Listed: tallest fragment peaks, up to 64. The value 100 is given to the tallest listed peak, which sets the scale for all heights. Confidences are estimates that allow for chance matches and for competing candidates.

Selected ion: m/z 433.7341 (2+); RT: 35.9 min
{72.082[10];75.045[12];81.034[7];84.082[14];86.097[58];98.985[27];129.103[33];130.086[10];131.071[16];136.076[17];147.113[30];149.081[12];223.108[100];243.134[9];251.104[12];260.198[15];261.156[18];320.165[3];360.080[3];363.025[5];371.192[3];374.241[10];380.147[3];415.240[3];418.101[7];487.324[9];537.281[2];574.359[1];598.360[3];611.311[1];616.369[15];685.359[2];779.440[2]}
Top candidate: SYELLNK 0.99
Mods: none
Chemical formula: C39H63N9O13
Error: -1.0 ppm
Intensity explained: 73%
Protein's organism: Plasmodium falciparum
Precursor neutral mass: 865.454 Da
Order not fixed by the main ion series: none
Ions assigned:
immonium K-NH3	84.082
immonium L/I	86.097
y1-H2O	129.103
y1-NH3	130.086
immonium Y	136.076
y1	147.113
a2	223.108
int EL	243.134
b2	251.104
y2	261.156
y3	374.241
b3	380.147
y4	487.324
y5-H2O	598.360
y5	616.369
y6	779.440

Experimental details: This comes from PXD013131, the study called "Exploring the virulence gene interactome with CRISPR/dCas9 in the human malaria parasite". The sample comes from Plasmodium falciparum 3D7. The sample: strain: 3D7. Peptides were generated by digestion with trypsin. Instrument: Q Exactive HF-X (fragmentation by HCD).